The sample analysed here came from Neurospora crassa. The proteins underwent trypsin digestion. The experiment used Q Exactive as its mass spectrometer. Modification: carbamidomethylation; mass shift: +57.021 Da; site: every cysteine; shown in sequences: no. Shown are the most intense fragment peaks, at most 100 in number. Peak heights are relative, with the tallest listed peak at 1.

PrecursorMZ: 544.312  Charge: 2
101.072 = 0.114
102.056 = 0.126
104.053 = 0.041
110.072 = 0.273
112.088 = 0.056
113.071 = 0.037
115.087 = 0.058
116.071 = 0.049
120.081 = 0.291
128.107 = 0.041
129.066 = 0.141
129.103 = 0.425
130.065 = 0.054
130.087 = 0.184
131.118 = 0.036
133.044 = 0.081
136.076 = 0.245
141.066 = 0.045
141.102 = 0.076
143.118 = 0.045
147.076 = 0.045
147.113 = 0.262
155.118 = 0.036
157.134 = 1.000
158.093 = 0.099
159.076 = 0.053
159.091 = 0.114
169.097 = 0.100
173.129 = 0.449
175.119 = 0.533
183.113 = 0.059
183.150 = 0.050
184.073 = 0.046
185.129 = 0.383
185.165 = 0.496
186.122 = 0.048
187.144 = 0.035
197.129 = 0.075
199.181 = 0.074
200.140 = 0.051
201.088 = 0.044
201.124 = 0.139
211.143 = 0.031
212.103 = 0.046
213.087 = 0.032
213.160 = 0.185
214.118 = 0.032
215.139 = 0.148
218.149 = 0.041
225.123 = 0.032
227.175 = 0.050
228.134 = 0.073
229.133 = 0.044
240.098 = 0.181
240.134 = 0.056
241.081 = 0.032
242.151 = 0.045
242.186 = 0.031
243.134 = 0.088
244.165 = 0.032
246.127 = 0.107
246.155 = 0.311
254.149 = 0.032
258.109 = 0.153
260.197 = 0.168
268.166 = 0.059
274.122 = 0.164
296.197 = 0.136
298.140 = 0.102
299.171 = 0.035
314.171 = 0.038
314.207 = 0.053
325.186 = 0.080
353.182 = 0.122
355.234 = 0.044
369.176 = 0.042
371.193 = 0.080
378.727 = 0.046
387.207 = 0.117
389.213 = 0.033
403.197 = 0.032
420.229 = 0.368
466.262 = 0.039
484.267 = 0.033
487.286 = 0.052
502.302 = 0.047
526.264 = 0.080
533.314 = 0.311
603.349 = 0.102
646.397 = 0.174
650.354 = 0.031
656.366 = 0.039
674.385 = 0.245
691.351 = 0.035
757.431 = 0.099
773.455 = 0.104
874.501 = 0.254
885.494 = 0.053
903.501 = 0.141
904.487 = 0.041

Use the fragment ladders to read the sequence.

The precursor has m/z 544.312 and charge 2+, which gives a neutral mass of 1086.609 Da.

The y series is read from the C-terminus and starts from water plus a proton (19.018):
y1 147.113: +128.095 = K
y2 260.197: +113.084 = L/I
y3 420.229: +160.032 = C(+57.02)
y4 533.314: +113.085 = L/I
y5 646.397: +113.083 = L/I
y7 903.501: +257.104 = possibly A + W, or E + Q
Interval from the last y ion to the full peptide (MH+): 184.12 = possibly A + L/I

b series | from N-terminus | start H+ (1.007):
b2 185.129: +184.122 = possibly A + L/I
b3 314.171: +129.042 = E

From b 314.171, y 646.397 and the neutral mass: 128.06 = Q

Putting the steps together: {184.122}EQLLCLK. This is not a full sequence. Each L may be isoleucine.

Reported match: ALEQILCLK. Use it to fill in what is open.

184.122 = AL (calculated 184.121)
Total: 1086.611 Da calculated, 1086.609 Da from the precursor.

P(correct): 0.99
Explained peaks:
101.072	immonium Q
102.056	immonium E
129.103	y1-H2O
130.087	y1-NH3
133.044	immonium C(cam)
147.113	y1
157.134	a2
185.129	b2
242.186	y2-H2O
260.197	y2
314.171	b3
353.182	internal LEQ-H2O
355.234	internal QIL
371.193	internal LEQ
387.207	internal ILC
403.197	y3-NH3
420.229	y3
533.314	y4
646.397	y5
757.431	y6-NH3
885.494	y7-H2O
903.501	y7